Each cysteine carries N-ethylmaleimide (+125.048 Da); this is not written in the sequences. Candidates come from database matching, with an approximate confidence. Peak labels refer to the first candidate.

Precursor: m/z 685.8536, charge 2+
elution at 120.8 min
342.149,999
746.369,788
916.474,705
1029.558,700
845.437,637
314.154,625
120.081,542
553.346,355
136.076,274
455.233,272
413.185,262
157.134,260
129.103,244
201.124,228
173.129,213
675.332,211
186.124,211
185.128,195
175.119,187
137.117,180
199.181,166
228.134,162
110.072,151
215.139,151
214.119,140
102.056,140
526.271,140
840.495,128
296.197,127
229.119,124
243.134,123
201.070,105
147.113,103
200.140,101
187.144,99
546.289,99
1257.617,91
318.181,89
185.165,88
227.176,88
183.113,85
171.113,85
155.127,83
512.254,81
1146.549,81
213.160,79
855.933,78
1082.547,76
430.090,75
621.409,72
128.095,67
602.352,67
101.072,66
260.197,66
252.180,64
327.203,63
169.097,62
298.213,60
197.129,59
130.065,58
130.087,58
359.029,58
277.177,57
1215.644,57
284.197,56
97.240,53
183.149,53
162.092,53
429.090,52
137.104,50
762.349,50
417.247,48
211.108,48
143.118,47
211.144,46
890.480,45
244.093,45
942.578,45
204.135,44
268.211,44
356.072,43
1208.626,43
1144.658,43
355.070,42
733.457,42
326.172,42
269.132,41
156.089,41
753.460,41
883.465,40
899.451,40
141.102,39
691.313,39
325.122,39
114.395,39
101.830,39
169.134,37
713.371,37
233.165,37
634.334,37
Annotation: 102.06 immonium E, 143.12 internal-AV-28, 157.13 internal-LA-28, 171.11 internal-AV, 175.12 y1, 185.13 internal-LA, 215.14 internal-EL-28, 243.13 internal-EL, 284.20 internal-LAV, 314.15 a2, 342.15 b2, 413.19 internal-CLA, 417.25 y3, 455.23 b3, 512.25 internal-CLAV, 526.27 b4, 546.29 y4, 675.33 y5, 746.37 y6, 845.44 y7, 899.45 y8-17, 916.47 y8, 1029.56 y9, 1257.62 y10
Peptide matches:
  LCLAVAEELER [99%]
Mods: only the fixed ones | Calculated mass: 1369.6912 Da | Mass error: +1.1 ppm | Matched intensity: 51% | Bond coverage: 9 of 10 | Measured neutral mass: 1369.693 Da | Stretches of unproven order: L9-E10
Further peaks fit a co-eluting peptide: NVIDTTLDNEVSTVPPAIR (3+, m/z 685.37): 214.12 b2, 327.20 b3, 553.35 y5, 753.46 y7, 840.50 y8

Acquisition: Sample: Drosophila melanogaster. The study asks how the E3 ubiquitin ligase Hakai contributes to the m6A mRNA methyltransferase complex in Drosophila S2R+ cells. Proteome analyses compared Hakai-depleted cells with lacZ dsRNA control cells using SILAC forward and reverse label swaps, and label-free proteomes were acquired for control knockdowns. Sample conditions: strain: S2R+; material: cells; silac mix: Hakai knockdown (heavy) vs lacZ control knockdown (light), forward. Digestion of the proteins employed trypsin. MS instrument: Q Exactive Plus | fragmentation: HCD.